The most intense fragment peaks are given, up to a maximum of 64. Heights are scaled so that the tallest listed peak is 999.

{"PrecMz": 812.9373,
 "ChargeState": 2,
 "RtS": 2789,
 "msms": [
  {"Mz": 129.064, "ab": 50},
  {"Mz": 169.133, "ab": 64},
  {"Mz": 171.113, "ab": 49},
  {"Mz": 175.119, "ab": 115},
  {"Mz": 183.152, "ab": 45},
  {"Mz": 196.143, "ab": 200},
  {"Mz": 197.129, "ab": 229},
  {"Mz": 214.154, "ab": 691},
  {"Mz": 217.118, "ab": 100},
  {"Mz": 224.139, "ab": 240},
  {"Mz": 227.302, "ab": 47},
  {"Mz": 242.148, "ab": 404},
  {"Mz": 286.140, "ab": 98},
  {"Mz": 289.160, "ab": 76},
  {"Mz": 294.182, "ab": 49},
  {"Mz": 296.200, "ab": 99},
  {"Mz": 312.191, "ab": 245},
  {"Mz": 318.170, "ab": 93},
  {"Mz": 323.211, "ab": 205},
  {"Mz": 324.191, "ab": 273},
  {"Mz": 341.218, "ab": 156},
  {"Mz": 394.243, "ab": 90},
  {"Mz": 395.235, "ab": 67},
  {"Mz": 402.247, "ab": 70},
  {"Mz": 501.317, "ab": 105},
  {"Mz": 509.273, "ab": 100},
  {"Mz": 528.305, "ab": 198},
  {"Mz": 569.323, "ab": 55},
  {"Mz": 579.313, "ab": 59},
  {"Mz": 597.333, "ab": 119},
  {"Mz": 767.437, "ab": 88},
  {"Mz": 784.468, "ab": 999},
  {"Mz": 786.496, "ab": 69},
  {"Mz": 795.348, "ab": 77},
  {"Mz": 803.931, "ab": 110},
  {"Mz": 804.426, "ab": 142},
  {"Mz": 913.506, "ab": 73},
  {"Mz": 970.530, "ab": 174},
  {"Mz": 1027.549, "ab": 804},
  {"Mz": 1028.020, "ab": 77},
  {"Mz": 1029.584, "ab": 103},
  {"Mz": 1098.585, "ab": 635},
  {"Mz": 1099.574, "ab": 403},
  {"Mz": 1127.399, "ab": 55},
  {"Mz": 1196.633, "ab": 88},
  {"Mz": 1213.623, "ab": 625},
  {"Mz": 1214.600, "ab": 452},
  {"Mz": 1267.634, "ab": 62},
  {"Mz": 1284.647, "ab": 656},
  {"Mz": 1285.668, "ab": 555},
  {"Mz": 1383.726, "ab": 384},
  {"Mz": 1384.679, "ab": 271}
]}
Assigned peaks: 175.119 = y1; 289.160 = y2; 402.247 = y3; 501.317 = y4; 784.468 = y7; 913.506 = y8; 970.530 = y9; 1027.549 = y10; 1098.585 = y11; 1213.623 = y12; 1284.647 = y13; 1383.726 = y14; 242.148 = b2; 341.218 = b3; 767.437 = y7-NH3; 1267.634 = y13-NH3; 224.139 = b2-H2O; 323.211 = b3-H2O; 324.191 = b3-NH3; 394.243 = b4-H2O; 395.235 = b4-NH3; 509.273 = b5-H2O; 214.154 = a2; 803.931 = precursor-H2O(2+); 804.426 = precursor-NH3(2+); 129.064 = int. AG; 171.113 = int. VA; 286.140 = int. VAN[Deamidated]
Suggested sequence: QIVAN[Deamidated]AGGEPSVVLNR
Confidence: 98%
Modified residues: deamidation on N5 | Precursor error: +1.2 ppm | Intensity explained: 67% | Bond coverage: 12 of 15 | Stretches of unproven order: Q1-I2, P10-V12

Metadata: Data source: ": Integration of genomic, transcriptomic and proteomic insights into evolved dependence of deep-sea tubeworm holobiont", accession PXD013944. Sample conditions: organism: Paraescarpia echinospica with endosymbiont; material: trophosome; setting: deep-sea cold seep. Protein digestion was performed with trypsin. The mass spectrometer was LTQ Orbitrap.